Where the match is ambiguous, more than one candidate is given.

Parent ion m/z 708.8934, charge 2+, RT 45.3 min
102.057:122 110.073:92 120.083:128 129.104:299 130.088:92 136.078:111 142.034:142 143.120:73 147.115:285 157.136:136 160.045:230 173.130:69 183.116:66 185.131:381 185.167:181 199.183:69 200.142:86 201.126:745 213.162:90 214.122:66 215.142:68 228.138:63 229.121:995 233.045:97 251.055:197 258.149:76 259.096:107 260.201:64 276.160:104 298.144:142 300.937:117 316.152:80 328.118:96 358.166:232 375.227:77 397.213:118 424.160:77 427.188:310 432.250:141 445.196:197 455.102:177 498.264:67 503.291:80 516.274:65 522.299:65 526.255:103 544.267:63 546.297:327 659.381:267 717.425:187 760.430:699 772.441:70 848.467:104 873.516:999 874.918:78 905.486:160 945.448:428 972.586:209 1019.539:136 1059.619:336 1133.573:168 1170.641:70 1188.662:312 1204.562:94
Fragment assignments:
y1	147.12
y2	276.16
y3	375.23
y4	432.25
y5	546.30
y6	659.38
y7	760.43
y8	873.52
y9	972.59
y10	1059.62
y11	1188.66
b2	229.12
b3	358.17
b4	445.20
b5	544.27
y1-H2O	129.10
y1-NH3	130.09
y2-H2O	258.15
b4-H2O	427.19
b5-H2O	526.26
a2	201.13
a5	516.27
int(VL-CO)	185.17
int(IN-CO)	200.14
int(VL)	213.16
int(LT)	215.14
int(IN)	228.14
int(EE)	259.10
int(ESV-H2O)	298.14
int(ESV)	316.15
imm E	102.06
Candidates, best first:
- VEESVLTINGVEK | very high
Modified residues: none
Calculated mass: 1415.7508 Da
Precursor error: +15.1 ppm
Intensity explained: 65%
Bond coverage: 11 of 12
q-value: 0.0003
Protein: Copper chaperone CopZ (RAK27_05975, A0AAW9K1G3)
Species: Carnobacterium maltaromaticum
Observed mass: 1415.772 Da

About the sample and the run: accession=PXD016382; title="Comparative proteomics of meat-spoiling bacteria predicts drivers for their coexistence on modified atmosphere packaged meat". Recorded for this sample: material: bacterial cells; medium: meat simulation medium; time: exponential growth phase. The proteins had been digested by trypsin. Instrument: Q Exactive HF-X, HCD.